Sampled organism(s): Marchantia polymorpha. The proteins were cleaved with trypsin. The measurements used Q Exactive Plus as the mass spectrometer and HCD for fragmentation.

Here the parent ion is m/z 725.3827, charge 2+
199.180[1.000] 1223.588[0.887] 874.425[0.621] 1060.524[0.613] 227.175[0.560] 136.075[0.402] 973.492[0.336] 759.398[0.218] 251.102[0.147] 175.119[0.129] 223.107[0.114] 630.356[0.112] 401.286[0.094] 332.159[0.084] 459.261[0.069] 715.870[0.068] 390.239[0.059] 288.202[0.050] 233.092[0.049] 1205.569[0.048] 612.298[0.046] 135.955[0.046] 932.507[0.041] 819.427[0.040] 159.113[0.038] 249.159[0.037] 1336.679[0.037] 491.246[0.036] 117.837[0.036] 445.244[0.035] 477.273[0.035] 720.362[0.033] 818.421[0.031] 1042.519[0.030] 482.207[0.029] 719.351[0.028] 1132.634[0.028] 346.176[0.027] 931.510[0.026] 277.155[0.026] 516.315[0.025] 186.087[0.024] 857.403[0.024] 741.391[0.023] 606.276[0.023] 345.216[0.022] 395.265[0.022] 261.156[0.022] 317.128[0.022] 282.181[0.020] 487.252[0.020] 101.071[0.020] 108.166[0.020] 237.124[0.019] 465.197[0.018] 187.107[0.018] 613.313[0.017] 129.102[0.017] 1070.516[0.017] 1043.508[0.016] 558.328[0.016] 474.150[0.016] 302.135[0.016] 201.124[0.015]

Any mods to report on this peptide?
None to report.

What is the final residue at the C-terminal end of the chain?
Residue: arginine (R).

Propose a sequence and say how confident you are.
  LIYSVDENDLIR (0.99)

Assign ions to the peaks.
y1 = 175.119, y2 = 288.202, y3 = 401.286, y4 = 516.315, y5 = 630.356, y6 = 759.398, y7 = 874.425, y8 = 973.492, y8++ = 487.252, y9 = 1060.524, y10 = 1223.588, y10++ = 612.298, y11 = 1336.679, b2 = 227.175, b3 = 390.239, b4 = 477.273, y6-H2O = 741.391, y7-NH3 = 857.403, y9-H2O = 1042.519, y9-NH3 = 1043.508, y10-H2O = 1205.569, b4-H2O = 459.261, b5-H2O = 558.328, a2 = 199.180, int. SV-CO = 159.113, int. SV = 187.107, int. YS-CO = 223.107, int. YS-H2O = 233.092, int. IY-CO = 249.159, int. YS = 251.102, int. IY = 277.155, int. SVD = 302.135, int. YSVD = 465.197, immonium Y = 136.075

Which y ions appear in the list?
y1, y2, y3, y4, y5, y6, y7, y8, y9, y10 and y11.

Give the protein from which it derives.
mitochondrial processing peptidase (AXG93_3873s1270, A0A176VI01), residues 391 to 402.